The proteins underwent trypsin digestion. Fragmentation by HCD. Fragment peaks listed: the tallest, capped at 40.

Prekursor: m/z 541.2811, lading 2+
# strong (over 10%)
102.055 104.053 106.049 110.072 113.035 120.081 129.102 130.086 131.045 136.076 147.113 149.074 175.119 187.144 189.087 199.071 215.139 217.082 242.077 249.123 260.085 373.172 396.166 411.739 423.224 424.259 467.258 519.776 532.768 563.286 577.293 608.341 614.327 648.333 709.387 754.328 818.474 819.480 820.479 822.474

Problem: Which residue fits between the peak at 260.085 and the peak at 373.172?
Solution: The spacing of 113.087 matches leucine or isoleucine (L/I), whose residue mass is 113.084.

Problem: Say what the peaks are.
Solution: {"147.113": "y1", "423.224": "y3", "608.341": "y5", "709.387": "y6", "822.474": "y7", "411.739": "y7++", "131.045": "b1", "260.085": "b2", "373.172": "b3", "129.102": "y1-H2O", "130.086": "y1-NH3", "467.258": "y8-H2O++", "242.077": "b2-H2O", "532.768": "precursor-NH3++", "187.144": "int LT-CO", "215.139": "int LT", "102.055": "imm. E", "120.081": "imm. F"}

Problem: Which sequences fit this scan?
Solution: [Carbamyl]-SELTGKFEK, probability 0.99

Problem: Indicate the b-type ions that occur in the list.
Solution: b1, b2 and b3.